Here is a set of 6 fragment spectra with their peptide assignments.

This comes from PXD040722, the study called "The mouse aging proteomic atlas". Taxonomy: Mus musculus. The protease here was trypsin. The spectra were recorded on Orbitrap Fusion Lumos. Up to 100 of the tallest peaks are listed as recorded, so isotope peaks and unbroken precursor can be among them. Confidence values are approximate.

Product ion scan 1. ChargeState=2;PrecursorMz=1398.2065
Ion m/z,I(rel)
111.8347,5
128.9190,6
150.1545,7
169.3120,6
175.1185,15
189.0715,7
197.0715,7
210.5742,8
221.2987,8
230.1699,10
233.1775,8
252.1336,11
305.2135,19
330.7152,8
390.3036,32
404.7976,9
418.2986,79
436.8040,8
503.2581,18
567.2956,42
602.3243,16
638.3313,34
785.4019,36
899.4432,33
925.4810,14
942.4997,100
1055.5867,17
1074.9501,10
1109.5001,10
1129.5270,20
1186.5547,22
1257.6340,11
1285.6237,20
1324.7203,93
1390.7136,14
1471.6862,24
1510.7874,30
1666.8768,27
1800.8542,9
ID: [+304.2071]-IC[+45.9877]AFNTEGVGEPATIPGSVVAQER, probability 90%
Peak annotations: y1 = 175.1185; cleaved tag = 305.2135; a1 = 390.3036; b1 = 418.2986; y4 = 503.2581; b2 = 567.2956; y5 = 602.3243; b3 = 638.3313; b4 = 785.4019; b5 = 899.4432; y9-NH3 = 925.4810; y9 = 942.4997; y10 = 1055.5867; b7 = 1129.5270; b8 = 1186.5547; a9 = 1257.6340; b9 = 1285.6237; y13 = 1324.7203; b11 = 1471.6862; y15 = 1510.7874; y17 = 1666.8768

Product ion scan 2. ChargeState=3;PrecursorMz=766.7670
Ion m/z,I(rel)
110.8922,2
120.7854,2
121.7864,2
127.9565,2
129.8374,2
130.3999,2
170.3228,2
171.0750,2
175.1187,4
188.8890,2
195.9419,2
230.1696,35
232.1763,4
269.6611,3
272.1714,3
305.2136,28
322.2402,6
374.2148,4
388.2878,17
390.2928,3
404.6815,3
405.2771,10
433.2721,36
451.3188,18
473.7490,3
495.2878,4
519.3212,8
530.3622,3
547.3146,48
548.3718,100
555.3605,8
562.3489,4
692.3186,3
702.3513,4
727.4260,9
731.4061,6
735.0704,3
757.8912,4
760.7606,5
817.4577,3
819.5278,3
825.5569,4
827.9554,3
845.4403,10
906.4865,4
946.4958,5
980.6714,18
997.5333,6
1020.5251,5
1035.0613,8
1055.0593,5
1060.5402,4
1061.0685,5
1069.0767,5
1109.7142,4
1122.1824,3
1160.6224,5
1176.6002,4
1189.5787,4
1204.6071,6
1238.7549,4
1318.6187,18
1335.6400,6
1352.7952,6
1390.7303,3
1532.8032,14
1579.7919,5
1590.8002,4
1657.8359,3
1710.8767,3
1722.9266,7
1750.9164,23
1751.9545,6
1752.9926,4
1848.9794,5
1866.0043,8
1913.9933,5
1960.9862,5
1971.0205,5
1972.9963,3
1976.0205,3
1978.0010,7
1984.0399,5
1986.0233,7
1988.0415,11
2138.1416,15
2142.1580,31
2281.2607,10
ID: [+304.2071]-QNPSNTNEEK[+304.2071]PK[+304.2071], probability 99%
Peak annotations: cleaved tag = 305.2136; a1 = 405.2771; b1 = 433.2721; y1 = 451.3188; a2 = 519.3212; y2-H2O = 530.3622; b2 = 547.3146; y2 = 548.3718; y4^2+ = 555.3605; int(EK[+304.2071]) = 562.3489; y7^2+ = 727.4260; prec-H2O^3+ = 760.7606; b5 = 845.4403; b6 = 946.4958; y3 = 980.6714; b7 = 1060.5402; y4 = 1109.7142; b8 = 1189.5787; y5 = 1238.7549; b9 = 1318.6187; y6 = 1352.7952; a10 = 1722.9266; b10 = 1750.9164; y11-NH3 = 1848.9794; y11 = 1866.0043

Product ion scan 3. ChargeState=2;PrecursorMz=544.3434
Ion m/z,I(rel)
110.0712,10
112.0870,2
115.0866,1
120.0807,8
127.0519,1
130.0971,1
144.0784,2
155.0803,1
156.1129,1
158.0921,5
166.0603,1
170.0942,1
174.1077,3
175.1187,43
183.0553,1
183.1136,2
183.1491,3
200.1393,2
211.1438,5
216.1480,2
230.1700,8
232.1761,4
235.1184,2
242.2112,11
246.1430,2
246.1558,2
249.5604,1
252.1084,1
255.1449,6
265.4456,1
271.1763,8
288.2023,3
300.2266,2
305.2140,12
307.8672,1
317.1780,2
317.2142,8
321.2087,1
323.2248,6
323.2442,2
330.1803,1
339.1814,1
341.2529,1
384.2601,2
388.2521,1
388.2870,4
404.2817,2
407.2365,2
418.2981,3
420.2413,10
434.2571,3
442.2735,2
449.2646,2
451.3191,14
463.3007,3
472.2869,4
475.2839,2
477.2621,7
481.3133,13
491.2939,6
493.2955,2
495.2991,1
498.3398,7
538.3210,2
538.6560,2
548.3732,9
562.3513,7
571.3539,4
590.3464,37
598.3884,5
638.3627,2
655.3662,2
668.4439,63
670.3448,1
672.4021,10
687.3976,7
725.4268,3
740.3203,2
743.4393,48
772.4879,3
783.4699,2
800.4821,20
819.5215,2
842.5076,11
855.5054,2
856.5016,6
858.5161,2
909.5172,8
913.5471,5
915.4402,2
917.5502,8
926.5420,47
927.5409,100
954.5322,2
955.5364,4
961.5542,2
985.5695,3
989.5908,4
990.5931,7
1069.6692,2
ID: [+304.2071]-DGLPLLR, probability 90%
Peak annotations: immonium R-NH3 = 112.0870; y1-NH3 = 158.0921; y1 = 175.1187; y2-NH3 = 271.1763; y2 = 288.2023; cleaved tag = 305.2140; y3-NH3 = 384.2601; b1 = 420.2413; a2 = 449.2646; b2 = 477.2621; y4-NH3 = 481.3133; y4 = 498.3398; a3 = 562.3513; b3 = 590.3464; y6 = 668.4439; b4 = 687.3976; a5 = 772.4879; b5 = 800.4821

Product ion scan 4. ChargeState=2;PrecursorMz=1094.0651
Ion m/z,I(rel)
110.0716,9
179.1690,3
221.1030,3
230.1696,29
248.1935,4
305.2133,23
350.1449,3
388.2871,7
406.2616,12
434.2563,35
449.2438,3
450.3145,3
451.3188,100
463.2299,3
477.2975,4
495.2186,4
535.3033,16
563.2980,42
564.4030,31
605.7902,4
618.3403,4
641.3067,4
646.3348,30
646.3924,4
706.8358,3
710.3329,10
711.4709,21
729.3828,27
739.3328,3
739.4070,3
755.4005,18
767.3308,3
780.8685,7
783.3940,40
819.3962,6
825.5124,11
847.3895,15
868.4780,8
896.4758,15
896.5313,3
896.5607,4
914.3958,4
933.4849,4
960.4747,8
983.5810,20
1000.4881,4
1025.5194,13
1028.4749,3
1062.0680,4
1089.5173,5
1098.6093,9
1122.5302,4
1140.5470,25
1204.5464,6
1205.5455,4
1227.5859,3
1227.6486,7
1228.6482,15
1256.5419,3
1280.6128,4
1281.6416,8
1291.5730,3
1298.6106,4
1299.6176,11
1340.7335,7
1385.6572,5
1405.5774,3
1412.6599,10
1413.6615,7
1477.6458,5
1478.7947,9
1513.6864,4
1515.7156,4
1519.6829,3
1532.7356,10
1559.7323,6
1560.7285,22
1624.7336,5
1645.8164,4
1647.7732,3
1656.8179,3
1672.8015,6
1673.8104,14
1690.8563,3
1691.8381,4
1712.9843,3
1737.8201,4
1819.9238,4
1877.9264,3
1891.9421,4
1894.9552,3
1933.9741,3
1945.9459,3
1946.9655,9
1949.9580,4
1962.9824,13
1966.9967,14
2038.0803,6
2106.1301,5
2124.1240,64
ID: [+304.2071]-EEM[+15.9949]HLEDSANFIK[+304.2071], probability 99%
Peak annotations: immonium H = 110.0716; cleaved tag = 305.2133; a1 = 406.2616; b1 = 434.2563; y1 = 451.3188; int(HLED) = 495.2186; a2 = 535.3033; b2 = 563.2980; y2 = 564.4030; b3-CH4SO = 646.3348; b3 = 710.3329; y3 = 711.4709; y10^2+ = 739.4070; b4-CH4SO = 783.3940; a4 = 819.3962; y4 = 825.5124; b4 = 847.3895; b5-CH4SO = 896.4758; b5 = 960.4747; y6 = 983.5810; b6-CH4SO = 1025.5194; prec-CH4SO^2+ = 1062.0680; b6 = 1089.5173; y7 = 1098.6093; b7-CH4SO = 1140.5470; b7 = 1204.5464; b7 isotope = 1205.5455; b8-CH4SO = 1227.5859; y8 = 1227.6486; b8 = 1291.5730; b9-CH4SO = 1298.6106; y9 = 1340.7335; b10-CH4SO = 1412.6599; b10-CH4SO isotope = 1413.6615; b11-CH4SO = 1559.7323; b12-CH4SO = 1672.8015

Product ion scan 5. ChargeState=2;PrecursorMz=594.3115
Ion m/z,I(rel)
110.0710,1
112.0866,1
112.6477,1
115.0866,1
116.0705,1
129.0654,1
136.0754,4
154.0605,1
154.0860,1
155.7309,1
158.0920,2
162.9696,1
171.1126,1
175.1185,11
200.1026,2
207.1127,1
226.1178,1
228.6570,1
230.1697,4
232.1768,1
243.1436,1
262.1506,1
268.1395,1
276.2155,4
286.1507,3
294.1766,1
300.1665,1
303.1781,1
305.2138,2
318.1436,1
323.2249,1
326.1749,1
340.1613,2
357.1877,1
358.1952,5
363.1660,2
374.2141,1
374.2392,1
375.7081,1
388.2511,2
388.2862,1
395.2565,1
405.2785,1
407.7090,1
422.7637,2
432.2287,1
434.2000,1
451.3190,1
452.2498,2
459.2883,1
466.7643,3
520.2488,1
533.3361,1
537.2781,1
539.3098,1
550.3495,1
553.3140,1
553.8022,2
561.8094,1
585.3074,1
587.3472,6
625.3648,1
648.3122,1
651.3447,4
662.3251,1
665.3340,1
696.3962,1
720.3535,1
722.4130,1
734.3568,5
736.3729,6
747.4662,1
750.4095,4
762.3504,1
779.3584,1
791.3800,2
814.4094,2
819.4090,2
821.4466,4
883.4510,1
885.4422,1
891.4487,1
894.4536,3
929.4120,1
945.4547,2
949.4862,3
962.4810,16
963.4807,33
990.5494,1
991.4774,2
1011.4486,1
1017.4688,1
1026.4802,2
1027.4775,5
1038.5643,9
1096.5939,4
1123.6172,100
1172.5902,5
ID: [+304.2071]-M[+15.9949]AQYAQR, probability 90%
Peak annotations: immonium R-NH3 = 112.0866; immonium Y = 136.0754; y1-NH3 = 158.0920; y1 = 175.1185; y2-NH3 = 286.1507; y2 = 303.1781; cleaved tag = 305.2138; y3-NH3 = 357.1877; y3 = 374.2141; b1 = 452.2498; b2-CH4SO = 459.2883; y4-NH3 = 520.2488; y4 = 537.2781; prec-H2O^2+ = 585.3074; b3-CH4SO = 587.3472; y5-NH3 = 648.3122; b3 = 651.3447; y5 = 665.3340; y6 = 736.3729; b4-CH4SO = 750.4095; b4 = 814.4094; b5-CH4SO = 821.4466; b5 = 885.4422

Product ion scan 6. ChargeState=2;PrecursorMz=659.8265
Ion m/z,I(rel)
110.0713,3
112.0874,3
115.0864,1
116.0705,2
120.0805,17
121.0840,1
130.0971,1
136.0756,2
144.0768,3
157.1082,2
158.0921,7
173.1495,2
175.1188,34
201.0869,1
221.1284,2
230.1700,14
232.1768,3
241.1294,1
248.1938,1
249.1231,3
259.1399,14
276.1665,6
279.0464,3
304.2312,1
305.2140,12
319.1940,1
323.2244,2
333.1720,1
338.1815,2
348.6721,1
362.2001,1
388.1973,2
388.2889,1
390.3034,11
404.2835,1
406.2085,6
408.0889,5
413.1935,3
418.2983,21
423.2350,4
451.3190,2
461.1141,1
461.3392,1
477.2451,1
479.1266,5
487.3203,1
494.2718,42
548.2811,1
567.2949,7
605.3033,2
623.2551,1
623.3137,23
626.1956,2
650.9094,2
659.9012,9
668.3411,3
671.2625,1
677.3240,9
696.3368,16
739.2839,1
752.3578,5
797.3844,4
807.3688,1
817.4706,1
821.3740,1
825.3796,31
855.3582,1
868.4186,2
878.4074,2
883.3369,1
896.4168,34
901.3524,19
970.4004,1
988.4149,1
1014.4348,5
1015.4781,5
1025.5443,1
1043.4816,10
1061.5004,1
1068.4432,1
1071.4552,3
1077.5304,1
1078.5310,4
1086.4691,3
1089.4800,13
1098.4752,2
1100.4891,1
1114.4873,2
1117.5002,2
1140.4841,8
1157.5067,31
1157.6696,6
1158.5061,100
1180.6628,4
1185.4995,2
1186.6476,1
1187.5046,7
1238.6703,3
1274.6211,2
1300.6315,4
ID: [+304.2071]-IC[+45.9877]EEAFTR, probability 90%
Peak annotations: immonium R-NH3 = 112.0874; immonium F = 120.0805; immonium F isotope = 121.0840; y1-H2O = 157.1082; y1-NH3 = 158.0921; y1 = 175.1188; int(EA) = 201.0869; int(FT-CO) = 221.1284; int(FT) = 249.1231; y2-NH3 = 259.1399; y2 = 276.1665; int(C[+45.9877]E) = 279.0464; cleaved tag = 305.2140; a1 = 390.3034; y3-NH3 = 406.2085; int(C[+45.9877]EE) = 408.0889; b1 = 418.2983; y3 = 423.2350; y4-NH3 = 477.2451; int(C[+45.9877]EEA) = 479.1266; y4 = 494.2718; b2 = 567.2949; y5-H2O = 605.3033; y5 = 623.3137; a3 = 668.3411; b3 = 696.3368; y6 = 752.3578; a4 = 797.3844; b4-H2O = 807.3688; b4 = 825.3796; a5 = 868.4186; b5-H2O = 878.4074; y7-H2O = 883.3369; b5 = 896.4168; y7 = 901.3524; b6 = 1043.4816